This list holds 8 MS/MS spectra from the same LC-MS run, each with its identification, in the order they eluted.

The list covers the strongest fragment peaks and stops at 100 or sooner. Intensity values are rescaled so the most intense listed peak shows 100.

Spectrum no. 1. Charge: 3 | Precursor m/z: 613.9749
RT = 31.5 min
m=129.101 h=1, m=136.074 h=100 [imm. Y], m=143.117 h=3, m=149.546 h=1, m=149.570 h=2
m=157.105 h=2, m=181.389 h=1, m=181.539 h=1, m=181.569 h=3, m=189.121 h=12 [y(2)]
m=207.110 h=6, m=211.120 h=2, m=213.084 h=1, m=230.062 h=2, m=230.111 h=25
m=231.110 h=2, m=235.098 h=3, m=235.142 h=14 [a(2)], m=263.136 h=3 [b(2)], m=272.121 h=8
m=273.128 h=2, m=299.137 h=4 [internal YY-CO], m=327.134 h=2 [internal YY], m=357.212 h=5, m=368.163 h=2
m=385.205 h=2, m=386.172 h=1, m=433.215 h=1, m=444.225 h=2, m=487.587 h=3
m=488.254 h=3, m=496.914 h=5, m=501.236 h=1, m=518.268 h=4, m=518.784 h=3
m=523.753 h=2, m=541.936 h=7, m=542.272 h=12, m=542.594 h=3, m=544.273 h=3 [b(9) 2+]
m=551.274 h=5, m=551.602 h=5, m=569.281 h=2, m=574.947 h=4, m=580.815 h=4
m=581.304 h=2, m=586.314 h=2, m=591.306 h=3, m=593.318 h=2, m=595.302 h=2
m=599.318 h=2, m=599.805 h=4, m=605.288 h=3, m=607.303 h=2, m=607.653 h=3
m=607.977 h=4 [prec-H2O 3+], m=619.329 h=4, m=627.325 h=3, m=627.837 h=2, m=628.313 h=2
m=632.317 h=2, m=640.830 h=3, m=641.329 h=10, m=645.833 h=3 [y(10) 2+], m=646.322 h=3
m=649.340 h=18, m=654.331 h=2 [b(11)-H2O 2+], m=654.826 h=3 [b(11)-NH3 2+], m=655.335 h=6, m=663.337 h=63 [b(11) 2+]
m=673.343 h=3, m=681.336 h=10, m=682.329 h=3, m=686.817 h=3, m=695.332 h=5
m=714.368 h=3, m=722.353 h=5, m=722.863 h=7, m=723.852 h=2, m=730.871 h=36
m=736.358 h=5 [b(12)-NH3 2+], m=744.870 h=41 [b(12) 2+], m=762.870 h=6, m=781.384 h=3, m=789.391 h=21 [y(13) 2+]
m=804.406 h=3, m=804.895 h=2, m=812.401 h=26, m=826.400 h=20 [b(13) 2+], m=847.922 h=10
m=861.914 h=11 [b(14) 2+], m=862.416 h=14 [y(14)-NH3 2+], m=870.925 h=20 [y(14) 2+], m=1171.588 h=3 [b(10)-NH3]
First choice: VYGTERQPRTHYYAV [firm]
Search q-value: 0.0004 | Protein match: Lactotransferrin (LTF, P02788) | Organism: Homo sapiens

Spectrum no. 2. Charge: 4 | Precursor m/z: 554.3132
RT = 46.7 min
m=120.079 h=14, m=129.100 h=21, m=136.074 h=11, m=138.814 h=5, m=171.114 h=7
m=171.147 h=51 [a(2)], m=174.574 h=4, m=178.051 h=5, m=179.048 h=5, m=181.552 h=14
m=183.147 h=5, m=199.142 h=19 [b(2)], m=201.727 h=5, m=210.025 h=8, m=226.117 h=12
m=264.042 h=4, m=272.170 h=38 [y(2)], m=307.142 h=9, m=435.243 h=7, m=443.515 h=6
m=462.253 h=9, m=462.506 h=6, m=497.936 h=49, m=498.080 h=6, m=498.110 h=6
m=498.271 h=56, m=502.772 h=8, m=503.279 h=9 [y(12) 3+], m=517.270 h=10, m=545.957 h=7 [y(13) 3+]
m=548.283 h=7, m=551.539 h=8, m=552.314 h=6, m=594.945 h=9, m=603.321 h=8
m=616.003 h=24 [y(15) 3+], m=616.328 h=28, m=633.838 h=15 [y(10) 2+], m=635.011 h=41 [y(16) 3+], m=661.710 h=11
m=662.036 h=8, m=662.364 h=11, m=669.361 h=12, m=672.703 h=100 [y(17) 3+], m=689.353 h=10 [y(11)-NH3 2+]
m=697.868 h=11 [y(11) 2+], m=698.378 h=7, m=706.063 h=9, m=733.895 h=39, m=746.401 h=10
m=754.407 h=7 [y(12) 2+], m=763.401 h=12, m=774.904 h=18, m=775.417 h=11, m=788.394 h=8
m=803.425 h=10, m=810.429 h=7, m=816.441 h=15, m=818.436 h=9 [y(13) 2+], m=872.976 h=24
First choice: VVLGPIQLQTPPRREEEPR [good]
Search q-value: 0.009 | Protein match: Scavenger receptor cysteine-rich domain-containing protein DMBT1 (DMBT1, Q9UGM3) | Organism: Homo sapiens

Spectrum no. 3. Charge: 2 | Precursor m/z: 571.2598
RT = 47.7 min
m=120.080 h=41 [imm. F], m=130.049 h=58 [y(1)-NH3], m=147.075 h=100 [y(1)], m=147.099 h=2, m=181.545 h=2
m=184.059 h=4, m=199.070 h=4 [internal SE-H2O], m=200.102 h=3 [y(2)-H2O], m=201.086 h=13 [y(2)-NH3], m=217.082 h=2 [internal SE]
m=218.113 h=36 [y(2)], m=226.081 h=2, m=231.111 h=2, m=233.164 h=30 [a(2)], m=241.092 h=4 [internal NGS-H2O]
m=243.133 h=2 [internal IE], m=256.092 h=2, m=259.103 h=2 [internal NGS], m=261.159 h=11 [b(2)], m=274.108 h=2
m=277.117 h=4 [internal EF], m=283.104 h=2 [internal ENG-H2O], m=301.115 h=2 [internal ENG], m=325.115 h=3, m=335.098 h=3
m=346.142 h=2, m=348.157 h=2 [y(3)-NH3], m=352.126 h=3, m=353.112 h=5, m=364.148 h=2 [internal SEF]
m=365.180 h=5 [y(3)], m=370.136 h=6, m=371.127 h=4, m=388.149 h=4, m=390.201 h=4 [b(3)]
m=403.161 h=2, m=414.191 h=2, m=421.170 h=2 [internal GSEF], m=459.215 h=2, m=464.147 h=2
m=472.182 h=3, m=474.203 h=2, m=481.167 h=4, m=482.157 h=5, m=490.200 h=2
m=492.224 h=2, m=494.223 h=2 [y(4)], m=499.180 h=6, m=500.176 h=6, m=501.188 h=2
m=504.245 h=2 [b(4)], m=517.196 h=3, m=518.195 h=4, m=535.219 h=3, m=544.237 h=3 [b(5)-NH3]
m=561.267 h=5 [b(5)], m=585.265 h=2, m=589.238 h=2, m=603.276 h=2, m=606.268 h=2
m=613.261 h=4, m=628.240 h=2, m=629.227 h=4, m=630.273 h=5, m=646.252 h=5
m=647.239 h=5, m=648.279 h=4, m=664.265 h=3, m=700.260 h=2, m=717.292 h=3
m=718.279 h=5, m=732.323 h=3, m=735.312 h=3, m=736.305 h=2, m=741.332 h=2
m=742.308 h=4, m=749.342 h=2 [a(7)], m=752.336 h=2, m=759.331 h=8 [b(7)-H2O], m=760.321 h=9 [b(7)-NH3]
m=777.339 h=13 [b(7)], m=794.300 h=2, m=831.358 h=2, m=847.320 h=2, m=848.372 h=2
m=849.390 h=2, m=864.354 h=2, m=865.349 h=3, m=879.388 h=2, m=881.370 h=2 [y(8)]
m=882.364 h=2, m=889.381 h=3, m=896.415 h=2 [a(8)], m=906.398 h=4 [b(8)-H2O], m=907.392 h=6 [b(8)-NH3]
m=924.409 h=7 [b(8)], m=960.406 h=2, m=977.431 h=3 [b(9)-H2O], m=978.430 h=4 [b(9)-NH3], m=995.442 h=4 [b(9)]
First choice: FIENGSEFAQ [firm]
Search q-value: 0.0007 | Protein match: Extracellular glycoprotein lacritin (LACRT, Q9GZZ8) | Organism: Homo sapiens

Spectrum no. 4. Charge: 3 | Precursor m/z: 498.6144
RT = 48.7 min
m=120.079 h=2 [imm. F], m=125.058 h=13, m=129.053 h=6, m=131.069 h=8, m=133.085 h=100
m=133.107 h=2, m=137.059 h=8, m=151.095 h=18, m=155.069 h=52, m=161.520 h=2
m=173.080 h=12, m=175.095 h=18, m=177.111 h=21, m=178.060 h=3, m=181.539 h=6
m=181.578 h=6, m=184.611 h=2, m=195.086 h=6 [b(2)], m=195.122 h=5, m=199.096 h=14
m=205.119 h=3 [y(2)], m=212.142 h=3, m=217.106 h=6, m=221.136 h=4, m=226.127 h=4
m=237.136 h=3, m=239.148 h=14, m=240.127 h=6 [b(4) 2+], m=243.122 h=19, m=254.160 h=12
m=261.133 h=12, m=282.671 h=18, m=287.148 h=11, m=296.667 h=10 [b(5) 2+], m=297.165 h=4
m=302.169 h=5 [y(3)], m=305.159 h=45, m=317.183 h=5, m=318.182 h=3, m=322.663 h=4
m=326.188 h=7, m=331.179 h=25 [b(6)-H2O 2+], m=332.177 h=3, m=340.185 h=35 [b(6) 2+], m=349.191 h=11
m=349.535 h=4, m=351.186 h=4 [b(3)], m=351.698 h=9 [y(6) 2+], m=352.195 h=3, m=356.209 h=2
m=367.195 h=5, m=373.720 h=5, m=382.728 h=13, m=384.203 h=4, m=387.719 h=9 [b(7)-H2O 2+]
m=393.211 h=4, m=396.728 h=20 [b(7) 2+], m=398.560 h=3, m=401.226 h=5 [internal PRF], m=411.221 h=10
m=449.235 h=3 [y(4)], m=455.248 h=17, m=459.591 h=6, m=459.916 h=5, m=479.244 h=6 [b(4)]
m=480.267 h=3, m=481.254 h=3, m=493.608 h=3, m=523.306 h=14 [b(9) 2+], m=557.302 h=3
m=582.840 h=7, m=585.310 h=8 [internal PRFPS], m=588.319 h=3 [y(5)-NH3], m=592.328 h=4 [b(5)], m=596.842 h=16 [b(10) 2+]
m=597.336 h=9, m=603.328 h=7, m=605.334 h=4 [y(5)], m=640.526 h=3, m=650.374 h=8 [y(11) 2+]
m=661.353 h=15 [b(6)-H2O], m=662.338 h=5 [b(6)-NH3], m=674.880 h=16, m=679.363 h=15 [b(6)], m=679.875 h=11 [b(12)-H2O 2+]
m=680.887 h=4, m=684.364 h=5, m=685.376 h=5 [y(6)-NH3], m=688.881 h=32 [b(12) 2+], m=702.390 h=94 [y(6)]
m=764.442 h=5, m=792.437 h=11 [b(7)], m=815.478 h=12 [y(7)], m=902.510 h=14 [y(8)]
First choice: GHRQLSLPRFPSV [firm]
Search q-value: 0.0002 | Protein match: Proline-rich protein 4 (PRR4, Q16378) | Organism: Homo sapiens

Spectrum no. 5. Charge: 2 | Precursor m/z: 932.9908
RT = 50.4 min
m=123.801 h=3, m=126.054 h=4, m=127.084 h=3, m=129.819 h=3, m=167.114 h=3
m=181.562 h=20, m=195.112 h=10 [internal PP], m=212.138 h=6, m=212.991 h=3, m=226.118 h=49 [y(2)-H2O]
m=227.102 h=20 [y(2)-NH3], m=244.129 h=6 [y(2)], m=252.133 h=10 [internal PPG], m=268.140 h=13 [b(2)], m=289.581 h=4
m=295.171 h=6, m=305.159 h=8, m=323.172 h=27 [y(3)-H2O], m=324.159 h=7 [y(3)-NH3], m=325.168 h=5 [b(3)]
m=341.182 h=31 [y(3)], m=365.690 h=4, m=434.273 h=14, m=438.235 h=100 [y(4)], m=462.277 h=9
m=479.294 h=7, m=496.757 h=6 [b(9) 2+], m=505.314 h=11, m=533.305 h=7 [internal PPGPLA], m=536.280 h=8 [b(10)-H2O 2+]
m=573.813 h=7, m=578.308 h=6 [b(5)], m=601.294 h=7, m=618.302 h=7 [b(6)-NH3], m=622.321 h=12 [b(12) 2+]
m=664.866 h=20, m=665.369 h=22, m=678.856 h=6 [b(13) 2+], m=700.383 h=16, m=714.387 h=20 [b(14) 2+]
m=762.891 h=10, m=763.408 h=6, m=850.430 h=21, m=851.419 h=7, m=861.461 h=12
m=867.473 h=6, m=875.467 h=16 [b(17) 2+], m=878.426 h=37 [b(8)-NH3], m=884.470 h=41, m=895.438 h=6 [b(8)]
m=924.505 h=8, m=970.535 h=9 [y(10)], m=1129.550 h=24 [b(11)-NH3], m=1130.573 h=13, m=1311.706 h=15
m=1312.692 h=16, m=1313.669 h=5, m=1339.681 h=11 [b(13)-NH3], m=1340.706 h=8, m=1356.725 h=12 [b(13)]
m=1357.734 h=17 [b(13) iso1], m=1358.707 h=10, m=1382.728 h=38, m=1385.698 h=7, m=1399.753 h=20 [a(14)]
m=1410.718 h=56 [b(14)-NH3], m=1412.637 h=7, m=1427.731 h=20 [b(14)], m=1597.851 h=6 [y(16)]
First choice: [Gln->pyro-Glu]-QRGPRGPYPPGPLAPPQP [firm]
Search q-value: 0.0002 | Protein match: Submaxillary gland androgen-regulated protein 3B (SMR3B, P02814) | Organism: Homo sapiens

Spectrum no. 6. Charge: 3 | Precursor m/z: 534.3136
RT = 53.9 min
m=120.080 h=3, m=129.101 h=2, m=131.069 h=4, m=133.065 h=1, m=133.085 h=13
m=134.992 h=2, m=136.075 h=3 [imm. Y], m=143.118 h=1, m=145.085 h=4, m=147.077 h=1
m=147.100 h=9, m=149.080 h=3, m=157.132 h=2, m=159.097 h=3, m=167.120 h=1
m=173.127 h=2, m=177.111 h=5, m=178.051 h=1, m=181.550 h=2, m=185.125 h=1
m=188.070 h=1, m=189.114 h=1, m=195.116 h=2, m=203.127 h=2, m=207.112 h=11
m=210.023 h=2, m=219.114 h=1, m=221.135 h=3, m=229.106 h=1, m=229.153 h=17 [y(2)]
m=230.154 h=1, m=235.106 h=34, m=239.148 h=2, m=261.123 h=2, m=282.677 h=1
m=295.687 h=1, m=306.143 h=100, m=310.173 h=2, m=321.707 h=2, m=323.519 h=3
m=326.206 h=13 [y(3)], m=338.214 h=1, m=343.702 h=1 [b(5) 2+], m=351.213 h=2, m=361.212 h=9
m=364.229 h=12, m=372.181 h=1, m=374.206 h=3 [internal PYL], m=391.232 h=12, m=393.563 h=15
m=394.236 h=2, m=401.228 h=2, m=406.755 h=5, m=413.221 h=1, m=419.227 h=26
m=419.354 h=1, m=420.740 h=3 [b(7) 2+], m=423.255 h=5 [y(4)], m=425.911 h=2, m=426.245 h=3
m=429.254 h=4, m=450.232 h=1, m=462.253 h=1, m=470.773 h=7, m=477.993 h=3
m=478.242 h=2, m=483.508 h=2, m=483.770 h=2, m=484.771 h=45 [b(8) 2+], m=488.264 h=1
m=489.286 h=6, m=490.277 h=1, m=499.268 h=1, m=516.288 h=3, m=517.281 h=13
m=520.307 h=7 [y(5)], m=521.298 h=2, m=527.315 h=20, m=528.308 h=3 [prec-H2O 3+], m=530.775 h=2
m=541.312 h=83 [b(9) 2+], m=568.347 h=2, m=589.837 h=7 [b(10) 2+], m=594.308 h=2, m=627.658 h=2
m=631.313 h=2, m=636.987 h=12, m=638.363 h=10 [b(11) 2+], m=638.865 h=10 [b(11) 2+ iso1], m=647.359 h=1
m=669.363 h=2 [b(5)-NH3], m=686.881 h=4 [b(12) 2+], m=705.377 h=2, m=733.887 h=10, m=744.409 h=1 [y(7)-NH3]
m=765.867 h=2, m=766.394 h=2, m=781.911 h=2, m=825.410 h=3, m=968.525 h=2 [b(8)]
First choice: RRPYLPGQLPPPPL [firm]
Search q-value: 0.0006 | Protein match: Opiorphin prepropeptide (OPRPN, Q99935) | Organism: Homo sapiens

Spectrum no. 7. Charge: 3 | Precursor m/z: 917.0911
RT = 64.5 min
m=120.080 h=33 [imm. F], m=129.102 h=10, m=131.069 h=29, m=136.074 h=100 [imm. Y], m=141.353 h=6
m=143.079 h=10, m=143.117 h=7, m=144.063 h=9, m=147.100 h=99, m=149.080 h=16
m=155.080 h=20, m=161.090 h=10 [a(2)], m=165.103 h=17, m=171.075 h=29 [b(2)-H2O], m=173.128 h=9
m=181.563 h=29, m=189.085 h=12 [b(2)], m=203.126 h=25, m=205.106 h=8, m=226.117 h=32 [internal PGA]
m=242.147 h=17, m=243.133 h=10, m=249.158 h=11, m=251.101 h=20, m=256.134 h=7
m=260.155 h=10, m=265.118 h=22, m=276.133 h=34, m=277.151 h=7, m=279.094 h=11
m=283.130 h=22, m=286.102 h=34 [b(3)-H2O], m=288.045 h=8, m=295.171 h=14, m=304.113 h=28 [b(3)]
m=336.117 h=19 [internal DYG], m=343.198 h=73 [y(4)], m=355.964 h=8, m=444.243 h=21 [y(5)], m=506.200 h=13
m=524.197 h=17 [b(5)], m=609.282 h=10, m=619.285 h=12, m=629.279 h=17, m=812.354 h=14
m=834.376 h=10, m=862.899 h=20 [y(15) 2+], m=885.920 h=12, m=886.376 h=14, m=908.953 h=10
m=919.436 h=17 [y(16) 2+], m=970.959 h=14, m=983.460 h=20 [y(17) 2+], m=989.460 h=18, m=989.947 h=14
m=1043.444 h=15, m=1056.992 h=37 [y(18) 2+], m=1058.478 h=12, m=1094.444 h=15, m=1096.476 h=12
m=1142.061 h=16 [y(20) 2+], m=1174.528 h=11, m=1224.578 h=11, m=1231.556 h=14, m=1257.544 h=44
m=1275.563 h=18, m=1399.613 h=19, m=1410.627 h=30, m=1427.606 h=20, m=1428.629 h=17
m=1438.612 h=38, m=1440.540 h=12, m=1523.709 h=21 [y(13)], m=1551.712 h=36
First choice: STDYGIFQINSRYWC[Carbamidomethyl]NDGKTPGAV [good]
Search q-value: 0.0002 | Protein match: Lysozyme C (LYZ, P61626) | Organism: Homo sapiens

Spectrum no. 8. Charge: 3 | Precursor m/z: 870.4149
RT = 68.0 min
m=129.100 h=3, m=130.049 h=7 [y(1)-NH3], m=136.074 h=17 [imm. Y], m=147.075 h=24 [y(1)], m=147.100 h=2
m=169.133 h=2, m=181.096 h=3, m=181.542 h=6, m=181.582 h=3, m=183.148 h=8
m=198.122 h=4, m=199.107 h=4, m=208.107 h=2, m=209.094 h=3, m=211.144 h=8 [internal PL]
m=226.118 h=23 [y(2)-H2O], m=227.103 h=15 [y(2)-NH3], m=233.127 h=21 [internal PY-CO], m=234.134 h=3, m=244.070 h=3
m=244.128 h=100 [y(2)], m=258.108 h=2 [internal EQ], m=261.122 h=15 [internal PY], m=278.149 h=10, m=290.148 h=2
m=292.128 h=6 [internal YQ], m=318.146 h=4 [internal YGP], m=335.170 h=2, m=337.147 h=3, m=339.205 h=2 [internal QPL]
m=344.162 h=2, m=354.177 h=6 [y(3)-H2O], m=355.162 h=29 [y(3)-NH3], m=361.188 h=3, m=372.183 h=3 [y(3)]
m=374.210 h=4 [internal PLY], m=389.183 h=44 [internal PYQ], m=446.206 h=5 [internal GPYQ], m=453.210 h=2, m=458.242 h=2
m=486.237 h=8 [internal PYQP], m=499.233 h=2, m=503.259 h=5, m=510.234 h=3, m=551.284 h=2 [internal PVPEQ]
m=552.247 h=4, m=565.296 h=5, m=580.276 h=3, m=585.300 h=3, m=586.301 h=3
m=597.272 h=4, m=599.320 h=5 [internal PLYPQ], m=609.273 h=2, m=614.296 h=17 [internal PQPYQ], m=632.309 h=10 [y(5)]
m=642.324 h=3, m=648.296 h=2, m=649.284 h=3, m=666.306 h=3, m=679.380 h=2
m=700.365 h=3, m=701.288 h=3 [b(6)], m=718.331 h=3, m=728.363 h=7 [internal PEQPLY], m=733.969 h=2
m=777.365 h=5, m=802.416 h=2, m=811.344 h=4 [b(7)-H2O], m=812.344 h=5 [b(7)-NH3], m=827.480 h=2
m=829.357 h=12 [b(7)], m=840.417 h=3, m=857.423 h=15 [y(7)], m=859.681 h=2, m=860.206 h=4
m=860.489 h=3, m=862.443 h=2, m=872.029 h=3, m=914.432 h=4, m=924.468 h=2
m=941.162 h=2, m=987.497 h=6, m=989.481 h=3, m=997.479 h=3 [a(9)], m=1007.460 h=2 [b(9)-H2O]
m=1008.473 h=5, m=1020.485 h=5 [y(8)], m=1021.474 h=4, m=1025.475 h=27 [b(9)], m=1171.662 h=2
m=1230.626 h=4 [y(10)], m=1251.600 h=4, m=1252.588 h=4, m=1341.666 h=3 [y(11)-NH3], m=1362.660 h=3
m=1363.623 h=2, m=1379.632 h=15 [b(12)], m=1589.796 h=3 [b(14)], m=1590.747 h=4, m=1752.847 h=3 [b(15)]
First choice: YGYGPYQPVPEQPLYPQPYQPQ [good]
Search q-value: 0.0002 | Protein match: Statherin (STATH, P02808) | Organism: Homo sapiens

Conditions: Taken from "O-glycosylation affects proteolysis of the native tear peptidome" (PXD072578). Organism: Homo sapiens. Protease digestion: not performed. Note that the data were acquired on Orbitrap Eclipse with HCD fragmentation.